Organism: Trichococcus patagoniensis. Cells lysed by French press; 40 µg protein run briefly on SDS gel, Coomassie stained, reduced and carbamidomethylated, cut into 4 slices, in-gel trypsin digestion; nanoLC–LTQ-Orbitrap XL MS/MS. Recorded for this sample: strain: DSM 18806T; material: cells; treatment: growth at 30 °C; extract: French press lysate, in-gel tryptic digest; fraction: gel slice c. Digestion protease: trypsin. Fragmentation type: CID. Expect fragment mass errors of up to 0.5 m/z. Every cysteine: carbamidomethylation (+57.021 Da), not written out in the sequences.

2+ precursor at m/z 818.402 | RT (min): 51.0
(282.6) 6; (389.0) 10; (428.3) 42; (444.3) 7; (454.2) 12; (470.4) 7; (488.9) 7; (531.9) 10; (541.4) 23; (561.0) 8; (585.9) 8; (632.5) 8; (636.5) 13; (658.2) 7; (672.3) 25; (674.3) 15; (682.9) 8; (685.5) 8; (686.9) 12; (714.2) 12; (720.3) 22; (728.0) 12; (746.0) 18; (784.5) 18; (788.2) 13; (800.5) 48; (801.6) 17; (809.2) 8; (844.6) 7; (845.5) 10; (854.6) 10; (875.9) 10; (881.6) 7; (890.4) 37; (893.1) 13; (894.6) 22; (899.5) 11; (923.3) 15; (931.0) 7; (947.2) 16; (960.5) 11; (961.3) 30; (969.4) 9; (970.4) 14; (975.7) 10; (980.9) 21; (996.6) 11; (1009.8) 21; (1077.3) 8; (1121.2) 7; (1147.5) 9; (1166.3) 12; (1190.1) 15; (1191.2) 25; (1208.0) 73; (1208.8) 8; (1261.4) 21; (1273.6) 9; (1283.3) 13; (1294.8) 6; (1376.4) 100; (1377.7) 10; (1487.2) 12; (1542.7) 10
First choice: MQN(+0.98)GGWAFAMIPAIK
Certainty: fairly confident
Mods: deamidation on N3
Chemical formula: C75H114N18O19S2
Calculated monoisotopic mass: 1634.7949 Da
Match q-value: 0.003
Residues the ladder does not order: M1-N3, P12-K15
Annotated peaks:
1376.4 y13 or b13
428.3 y4
890.4 y8
961.3 y9
1191.2 b11-NH3
672.3 y6
541.4 y5
1261.4 y12
746.0 b7
947.2 b9-NH3
893.1 b8
728.0 b7-H2O
1147.5 y10
809.2 precursor-H2O²⁺
1077.3 b10-H2O
488.9 b5
658.2 b6-NH3